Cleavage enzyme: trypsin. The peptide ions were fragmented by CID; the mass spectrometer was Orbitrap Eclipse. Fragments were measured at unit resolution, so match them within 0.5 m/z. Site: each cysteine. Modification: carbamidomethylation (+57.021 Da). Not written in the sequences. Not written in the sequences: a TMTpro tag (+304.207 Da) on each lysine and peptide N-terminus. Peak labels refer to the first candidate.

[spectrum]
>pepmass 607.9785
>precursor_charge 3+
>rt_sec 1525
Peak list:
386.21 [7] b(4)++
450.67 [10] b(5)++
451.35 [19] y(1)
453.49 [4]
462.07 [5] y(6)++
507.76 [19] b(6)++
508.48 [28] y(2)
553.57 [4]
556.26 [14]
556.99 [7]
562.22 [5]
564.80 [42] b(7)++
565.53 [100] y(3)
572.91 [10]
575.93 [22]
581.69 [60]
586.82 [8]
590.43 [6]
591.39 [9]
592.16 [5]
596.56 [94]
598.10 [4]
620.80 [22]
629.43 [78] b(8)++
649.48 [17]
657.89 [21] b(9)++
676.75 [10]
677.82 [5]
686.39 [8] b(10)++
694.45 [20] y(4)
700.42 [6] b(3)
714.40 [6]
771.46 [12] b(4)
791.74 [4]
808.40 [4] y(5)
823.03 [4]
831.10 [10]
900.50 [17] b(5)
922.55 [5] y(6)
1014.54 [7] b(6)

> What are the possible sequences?
* HEEAENNEGGK [very high]

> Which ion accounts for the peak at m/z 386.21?
mz=386.21; ion=b(4)++; description=the first 4 residues (HEEA), charge 2+